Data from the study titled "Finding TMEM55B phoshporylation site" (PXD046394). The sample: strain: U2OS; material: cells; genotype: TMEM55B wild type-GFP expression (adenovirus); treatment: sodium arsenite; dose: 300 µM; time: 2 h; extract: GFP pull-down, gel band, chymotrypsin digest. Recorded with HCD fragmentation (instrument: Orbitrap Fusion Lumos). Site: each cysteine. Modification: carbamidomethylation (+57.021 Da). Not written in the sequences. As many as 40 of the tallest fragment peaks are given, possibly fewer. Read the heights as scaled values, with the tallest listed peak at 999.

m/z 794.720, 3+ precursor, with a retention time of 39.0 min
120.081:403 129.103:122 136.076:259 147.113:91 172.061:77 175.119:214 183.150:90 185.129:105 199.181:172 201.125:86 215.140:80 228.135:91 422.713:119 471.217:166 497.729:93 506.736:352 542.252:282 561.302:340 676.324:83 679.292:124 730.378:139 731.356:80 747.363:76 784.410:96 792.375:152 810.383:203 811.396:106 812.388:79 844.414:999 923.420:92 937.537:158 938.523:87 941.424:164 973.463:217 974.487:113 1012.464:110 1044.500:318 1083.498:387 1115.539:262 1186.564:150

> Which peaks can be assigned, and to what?
m/z 175.119: y1+ +R
m/z 561.302: y5+
m/z 676.324: y6+ +D
m/z 747.363: y7+ +A
m/z 844.414: y8+ +P
m/z 422.713: y8++
m/z 973.463: y9+ +E
m/z 1044.500: y10+ +A
m/z 1115.539: y11+ +A
m/z 1186.564: y12+ +A
m/z 810.383: b8+
m/z 941.424: b9+ +M
m/z 1012.464: b10+ +A
m/z 1083.498: b11+ +A
m/z 679.292: b7-H2O+
m/z 792.375: b8-H2O+
m/z 923.420: b9-H2O+
m/z 185.129: int(AL)

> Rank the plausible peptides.
EPAPCAALMAALAAAEPADSGLER
Confidence: 0.98

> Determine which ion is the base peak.
Ion: y8+. m/z: 844.414. Corresponds to the last 8 residues (PADSGLER), charge 1+.